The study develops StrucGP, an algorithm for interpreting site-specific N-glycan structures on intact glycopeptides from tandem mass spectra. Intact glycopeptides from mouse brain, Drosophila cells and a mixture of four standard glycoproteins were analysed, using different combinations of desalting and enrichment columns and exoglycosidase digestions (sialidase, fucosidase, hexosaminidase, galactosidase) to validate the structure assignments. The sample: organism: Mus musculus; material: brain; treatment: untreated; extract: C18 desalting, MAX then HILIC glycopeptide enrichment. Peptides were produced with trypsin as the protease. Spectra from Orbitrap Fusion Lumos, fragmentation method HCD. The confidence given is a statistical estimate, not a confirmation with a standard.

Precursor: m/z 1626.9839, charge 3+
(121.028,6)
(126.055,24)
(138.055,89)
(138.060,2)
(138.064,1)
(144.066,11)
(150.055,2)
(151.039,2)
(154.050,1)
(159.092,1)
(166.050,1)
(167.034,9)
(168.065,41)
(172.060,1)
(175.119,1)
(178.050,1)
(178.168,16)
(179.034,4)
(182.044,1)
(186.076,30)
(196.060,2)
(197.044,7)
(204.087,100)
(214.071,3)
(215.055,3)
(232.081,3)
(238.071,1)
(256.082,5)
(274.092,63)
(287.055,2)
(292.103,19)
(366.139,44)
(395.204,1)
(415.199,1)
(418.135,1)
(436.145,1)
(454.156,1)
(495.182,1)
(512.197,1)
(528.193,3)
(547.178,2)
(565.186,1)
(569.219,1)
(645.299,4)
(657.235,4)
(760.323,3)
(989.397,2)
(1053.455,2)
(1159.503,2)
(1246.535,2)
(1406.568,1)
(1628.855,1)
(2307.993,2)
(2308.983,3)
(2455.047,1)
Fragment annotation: no assignments
Best match: no peptide assigned
Neutral mass: 4877.930 Da